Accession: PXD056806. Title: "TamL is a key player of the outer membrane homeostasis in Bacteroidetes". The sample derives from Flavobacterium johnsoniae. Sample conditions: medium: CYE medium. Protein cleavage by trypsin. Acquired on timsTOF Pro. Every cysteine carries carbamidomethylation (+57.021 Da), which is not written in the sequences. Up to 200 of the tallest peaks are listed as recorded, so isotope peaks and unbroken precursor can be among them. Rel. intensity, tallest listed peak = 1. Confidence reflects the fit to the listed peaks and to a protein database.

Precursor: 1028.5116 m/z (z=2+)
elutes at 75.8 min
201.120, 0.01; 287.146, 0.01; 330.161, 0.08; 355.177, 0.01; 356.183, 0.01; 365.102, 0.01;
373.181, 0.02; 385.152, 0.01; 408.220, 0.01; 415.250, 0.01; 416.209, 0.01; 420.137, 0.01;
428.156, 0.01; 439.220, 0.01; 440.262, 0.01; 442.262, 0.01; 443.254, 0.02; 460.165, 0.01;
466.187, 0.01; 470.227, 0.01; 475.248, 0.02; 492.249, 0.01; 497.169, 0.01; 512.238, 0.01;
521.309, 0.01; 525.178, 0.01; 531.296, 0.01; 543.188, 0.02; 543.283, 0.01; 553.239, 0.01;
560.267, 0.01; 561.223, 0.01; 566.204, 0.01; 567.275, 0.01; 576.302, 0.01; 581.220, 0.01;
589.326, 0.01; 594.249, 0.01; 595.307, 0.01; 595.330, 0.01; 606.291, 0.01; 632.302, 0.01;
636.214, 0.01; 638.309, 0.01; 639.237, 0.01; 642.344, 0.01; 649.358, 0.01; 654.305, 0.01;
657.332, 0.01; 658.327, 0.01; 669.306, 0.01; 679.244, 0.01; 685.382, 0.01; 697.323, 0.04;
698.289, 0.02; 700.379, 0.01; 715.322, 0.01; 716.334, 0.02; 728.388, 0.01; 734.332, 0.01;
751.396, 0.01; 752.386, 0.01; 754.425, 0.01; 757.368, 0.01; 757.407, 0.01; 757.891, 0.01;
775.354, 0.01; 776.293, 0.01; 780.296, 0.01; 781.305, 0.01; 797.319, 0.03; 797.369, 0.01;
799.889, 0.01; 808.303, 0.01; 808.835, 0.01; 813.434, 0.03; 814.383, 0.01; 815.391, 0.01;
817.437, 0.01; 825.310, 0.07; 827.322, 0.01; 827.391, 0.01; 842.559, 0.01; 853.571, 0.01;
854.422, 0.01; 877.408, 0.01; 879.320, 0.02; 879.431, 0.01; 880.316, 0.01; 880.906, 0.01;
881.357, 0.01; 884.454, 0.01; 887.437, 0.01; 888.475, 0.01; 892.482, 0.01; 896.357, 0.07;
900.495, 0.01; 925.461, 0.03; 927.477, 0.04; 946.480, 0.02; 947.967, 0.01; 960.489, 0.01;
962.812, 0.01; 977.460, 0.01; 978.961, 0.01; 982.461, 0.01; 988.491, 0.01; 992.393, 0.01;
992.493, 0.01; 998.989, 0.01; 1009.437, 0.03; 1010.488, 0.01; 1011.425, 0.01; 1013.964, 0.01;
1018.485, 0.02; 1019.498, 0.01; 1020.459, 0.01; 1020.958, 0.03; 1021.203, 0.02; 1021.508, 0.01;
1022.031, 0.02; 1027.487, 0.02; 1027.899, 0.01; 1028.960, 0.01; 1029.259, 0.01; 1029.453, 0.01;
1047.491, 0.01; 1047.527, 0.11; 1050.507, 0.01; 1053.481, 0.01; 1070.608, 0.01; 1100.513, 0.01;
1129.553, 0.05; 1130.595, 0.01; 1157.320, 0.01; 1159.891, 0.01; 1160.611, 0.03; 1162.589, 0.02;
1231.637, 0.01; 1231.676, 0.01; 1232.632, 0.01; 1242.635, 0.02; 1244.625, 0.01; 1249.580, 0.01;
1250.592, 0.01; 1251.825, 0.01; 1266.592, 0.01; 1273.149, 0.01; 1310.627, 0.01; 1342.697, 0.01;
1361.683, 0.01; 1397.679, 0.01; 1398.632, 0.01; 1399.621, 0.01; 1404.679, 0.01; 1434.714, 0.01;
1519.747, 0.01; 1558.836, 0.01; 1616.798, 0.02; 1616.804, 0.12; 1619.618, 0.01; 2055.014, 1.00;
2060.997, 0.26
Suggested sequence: EGVSENVVIGFSSLAQYEK
Certainty: high
Elemental formula: C91H142N22O32 | Mass error: -3.6 ppm | Source protein: Aldose 1-epimerase (SAMN05444388_101827, A0A1M5HE80) | Location: 87-105 | Organism: Flavobacterium johnsoniae | Stretches of unproven order: E1-V7, G10-F11, Y17-K19
Interpreted peaks: [(1129.55, "y10"), (697.32, "b7-H2O"), (927.48, "b9"), (925.46, "y8"), (698.29, "b7-NH3"), (1242.64, "y11"), (638.31, "y5"), (715.32, "b7"), (439.22, "y3"), (814.38, "b8"), (567.28, "y4"), (815.39, "b8 13C"), (751.40, "y6"), (797.37, "b8-NH3")]